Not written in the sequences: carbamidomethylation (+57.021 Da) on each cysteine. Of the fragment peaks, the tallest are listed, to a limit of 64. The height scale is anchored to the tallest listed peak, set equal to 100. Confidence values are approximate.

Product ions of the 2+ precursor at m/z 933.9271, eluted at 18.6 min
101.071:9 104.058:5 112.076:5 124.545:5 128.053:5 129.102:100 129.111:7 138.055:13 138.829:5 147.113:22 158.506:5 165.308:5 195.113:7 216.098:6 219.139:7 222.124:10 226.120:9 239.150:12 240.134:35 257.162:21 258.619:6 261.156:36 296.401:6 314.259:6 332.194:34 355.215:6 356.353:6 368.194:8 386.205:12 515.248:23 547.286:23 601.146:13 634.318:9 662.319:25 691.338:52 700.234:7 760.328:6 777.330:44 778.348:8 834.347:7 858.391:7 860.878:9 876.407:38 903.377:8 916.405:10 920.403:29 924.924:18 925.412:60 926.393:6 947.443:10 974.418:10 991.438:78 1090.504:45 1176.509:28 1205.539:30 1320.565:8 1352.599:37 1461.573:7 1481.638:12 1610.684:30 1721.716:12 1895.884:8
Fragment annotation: 101.071 (immonium Q), 129.102 (y_1-H2O), 147.113 (y_1), 216.098 (internal-SQ), 239.150 (b_2-H2O), 240.134 (b_2-NH3), 257.162 (b_2), 261.156 (y_2), 332.194 (y_3), 368.194 (b_3-H2O), 386.205 (b_3), 515.248 (b_4), 547.286 (y_5), 634.318 (y_6), 662.319 (b_5), 691.338 (y_7), 760.328 (b_6-NH3), 777.330 (b_6), 858.391 (b_7-H2O), 860.878 (b_16++), 876.407 (b_7), 903.377 (y_9-NH3), 920.403 (y_9), 924.924 (precursor-H2O++), 925.412 (precursor-NH3++), 947.443 (b_8), 974.418 (y_10-NH3), 991.438 (y_10), 1090.504 (y_11), 1176.509 (b_10), 1205.539 (y_12), 1320.565 (b_12), 1352.599 (y_13), 1481.638 (y_14), 1610.684 (y_15), 1721.716 (y_16-NH3)
Best candidate: KQEEFDVANN[Deamidated]GSSQANK
ID confidence: confident
PTMs: deamidation on N10; Chemical formula: C76H119N23O32; Theoretical neutral mass: 1865.8391 Da; Mass error: +0.3 ppm; Bond coverage: 13 of 16; Source protein: Tripeptidyl-peptidase 2 (TPP2, P29144)

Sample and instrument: The sample was obtained from Homo sapiens. The sample: material: ejaculated spermatozoa. Digestion of the proteins employed trypsin. The data were collected using HCD fragmentation.